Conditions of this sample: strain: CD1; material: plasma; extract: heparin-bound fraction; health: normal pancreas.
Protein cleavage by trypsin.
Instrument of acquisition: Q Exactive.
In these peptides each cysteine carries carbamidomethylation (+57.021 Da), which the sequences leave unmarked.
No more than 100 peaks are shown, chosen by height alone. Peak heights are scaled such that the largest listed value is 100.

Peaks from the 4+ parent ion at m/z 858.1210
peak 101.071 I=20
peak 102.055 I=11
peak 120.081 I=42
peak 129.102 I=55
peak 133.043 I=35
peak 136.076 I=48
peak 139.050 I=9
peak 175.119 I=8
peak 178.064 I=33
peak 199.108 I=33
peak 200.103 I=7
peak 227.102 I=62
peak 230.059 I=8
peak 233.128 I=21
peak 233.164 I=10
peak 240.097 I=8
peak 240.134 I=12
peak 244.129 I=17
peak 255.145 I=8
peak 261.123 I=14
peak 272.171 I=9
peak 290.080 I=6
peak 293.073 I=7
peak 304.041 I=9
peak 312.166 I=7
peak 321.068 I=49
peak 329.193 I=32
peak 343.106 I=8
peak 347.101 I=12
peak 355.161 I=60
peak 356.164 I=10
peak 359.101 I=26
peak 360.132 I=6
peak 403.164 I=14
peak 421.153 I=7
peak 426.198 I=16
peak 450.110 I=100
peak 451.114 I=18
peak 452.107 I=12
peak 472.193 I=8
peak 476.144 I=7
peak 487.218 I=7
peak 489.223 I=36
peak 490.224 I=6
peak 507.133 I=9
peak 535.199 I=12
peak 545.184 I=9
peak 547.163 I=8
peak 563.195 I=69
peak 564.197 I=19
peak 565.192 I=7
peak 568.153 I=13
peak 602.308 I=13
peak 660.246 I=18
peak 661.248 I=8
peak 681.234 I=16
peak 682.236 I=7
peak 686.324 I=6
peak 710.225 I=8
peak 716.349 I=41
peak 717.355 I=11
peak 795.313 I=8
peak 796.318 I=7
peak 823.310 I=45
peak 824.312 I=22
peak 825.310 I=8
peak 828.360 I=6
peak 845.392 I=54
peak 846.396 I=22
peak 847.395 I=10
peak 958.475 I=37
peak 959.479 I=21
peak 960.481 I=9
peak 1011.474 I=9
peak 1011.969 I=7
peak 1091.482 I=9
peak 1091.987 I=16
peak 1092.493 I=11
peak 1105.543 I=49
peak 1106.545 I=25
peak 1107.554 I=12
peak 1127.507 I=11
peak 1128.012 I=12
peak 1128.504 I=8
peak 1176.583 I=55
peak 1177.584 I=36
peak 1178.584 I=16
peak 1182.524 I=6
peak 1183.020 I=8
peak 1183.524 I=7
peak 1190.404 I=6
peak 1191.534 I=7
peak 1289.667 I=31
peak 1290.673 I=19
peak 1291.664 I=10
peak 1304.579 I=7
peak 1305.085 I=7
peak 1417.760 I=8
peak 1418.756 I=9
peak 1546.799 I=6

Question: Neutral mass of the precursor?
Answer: 3428.455 Da [(m/z − 1.00728) × 4].

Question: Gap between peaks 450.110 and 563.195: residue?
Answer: Here the gap is 113.085, a match for leucine or isoleucine (L/I) with its residue mass of 113.084.

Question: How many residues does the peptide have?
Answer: Length: 28 residues.

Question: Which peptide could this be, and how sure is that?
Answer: CCELPYPEQACCGEEEKLAFIENLCGPR
Match probability: 99%

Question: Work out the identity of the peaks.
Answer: 101.07 = Imm-Q, 102.06 = Imm-E, 120.08 = Imm-F, 133.04 = a1, 136.08 = Imm-Y, 175.12 = y1, 199.11 = internal PE-CO, 200.10 = internal QA, 227.10 = internal PE, 233.13 = internal PY-CO, 255.15 = y2-NH3, 261.12 = internal PY, 272.17 = y2, 290.08 = internal CE, 293.07 = a2, 312.17 = y3-NH3, 321.07 = b2, 329.19 = y3, 347.10 = internal CGE, 355.16 = internal PEQ, 356.16 = internal PEQ isotope, 360.13 = internal QAC, 403.16 = internal CEL, 426.20 = internal PEQA, 450.11 = b3, 451.11 = b3 isotope, 472.19 = y4-NH3, 476.14 = internal CGEE, 487.22 = internal PYPE, 489.22 = y4, 490.22 = y4 isotope, 507.13 = internal CCGE, 535.20 = a4, 545.18 = b4-H2O, 563.20 = b4, 564.20 = b4 isotope, 602.31 = y5, 660.25 = b5, 661.25 = b5 isotope, 716.35 = y6, 717.36 = y6 isotope, 795.31 = a6, 796.32 = a6 isotope, 823.31 = b6, 824.31 = b6 isotope, 825.31 = b6 2nd isotope, 828.36 = y7-NH3, 845.39 = y7, 846.40 = y7 isotope, 847.40 = y7 2nd isotope, 958.48 = y8, 959.48 = y8 isotope, 960.48 = y8 2nd isotope, 1011.47 = y17++, 1011.97 = y17++ isotope, 1091.48 = y18++, 1091.99 = y18++ isotope, 1092.49 = y18++ 2nd isotope, 1105.54 = y9, 1106.55 = y9 isotope, 1107.55 = y9 2nd isotope, 1176.58 = y10, 1177.58 = y10 isotope, 1178.58 = y10 2nd isotope, 1182.52 = y20-NH3++, 1183.02 = y20-NH3++ isotope, 1183.52 = y20-NH3++ 2nd isotope, 1289.67 = y11, 1290.67 = y11 isotope, 1417.76 = y12, 1418.76 = y12 isotope, 1546.80 = y13